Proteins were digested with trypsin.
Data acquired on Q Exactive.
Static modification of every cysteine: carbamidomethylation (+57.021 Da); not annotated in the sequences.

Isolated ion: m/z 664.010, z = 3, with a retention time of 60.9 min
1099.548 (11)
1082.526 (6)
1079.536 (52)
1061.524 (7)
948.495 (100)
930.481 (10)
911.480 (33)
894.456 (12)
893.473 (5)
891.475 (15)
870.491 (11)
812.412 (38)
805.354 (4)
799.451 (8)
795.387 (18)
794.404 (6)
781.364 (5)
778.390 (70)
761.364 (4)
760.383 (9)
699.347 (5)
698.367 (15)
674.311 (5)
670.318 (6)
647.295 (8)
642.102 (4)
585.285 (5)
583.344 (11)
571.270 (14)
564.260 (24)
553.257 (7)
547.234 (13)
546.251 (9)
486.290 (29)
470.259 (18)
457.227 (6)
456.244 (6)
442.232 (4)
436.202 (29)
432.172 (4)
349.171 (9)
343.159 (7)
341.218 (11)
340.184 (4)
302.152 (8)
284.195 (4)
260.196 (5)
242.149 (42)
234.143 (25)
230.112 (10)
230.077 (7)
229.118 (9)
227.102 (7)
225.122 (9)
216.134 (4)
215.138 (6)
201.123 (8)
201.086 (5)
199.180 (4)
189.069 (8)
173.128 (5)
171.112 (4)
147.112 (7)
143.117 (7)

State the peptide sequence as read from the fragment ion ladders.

The precursor is at m/z 664.010, its charge is 3+, and its neutral mass is 1989.008 Da.

From the C-terminus, the y series, with water plus one proton (19.018) as its origin:
y1 147.112: +128.094 = K
y2 234.143: +87.031 = S
y3 349.171: +115.028 = D
y4 436.202: +87.031 = S
y5 564.260: +128.058 = Q
y7 778.390: +214.130 = perhaps L/I + T (order unknown)
y8 891.475: +113.085 = L/I
y9 948.495: +57.020 = G
y10 1079.536: +131.041 = M
The whole peptide (MH+) lies 910.48 above the last y ion, matching a stretch that the mass alone does not identify

b series, read from the N-terminus, starting from a proton (1.007):
b2 242.149: +241.142 = perhaps L/I + Q (order unknown)
b3 341.218: +99.069 = V
b4 470.259: +129.041 = E
b5 583.344: +113.085 = L/I
b6 698.367: +115.023 = D
b7 812.412: +114.045 = N
b8 911.480: +99.068 = V
b10 1099.548: +188.068 = perhaps G + M, or S + T (order unknown)

Together the steps give [gap 241.142]VELDNVMGL[gap 214.130]QSDSK, with each open stretch written as its mass. I and L are not distinguished.

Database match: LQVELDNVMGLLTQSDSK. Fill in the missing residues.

LQ weighs 241.143, for the gap of 241.142.
LT weighs 214.132, for the gap of 214.130.
Peptide mass: 1989.009 Da (calculated).

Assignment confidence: very high, 99%
Identified fragments:
948.495: y9
778.390: y7
1079.536: y10
242.149: b2
812.412: b7
911.480: b8
436.202: y4
234.143: y2
564.260: y5
795.387: b7-NH3
470.259: b4
698.367: b6
891.475: y8
547.234: y5-NH3
894.456: b8-NH3
1099.548: b10
341.218: b3
583.344: b5
230.112: internal TQ
930.481: y9-H2O
760.383: y7-H2O
349.171: y3
229.118: internal VE
546.251: y5-H2O
225.122: b2-NH3
647.295: y6-H2O
201.123: internal VE-CO
189.069: internal MG
302.152: internal MGL
343.159: internal LDN
147.112: y1
143.117: internal GL-CO
230.077: internal DN
1061.524: y10-H2O
794.404: b7-H2O
215.138: internal LT
457.227: internal VELD
893.473: b8-H2O
432.172: internal TQSD
761.364: y7-NH3
284.195: internal GLL
171.112: internal GL
216.134: y2-H2O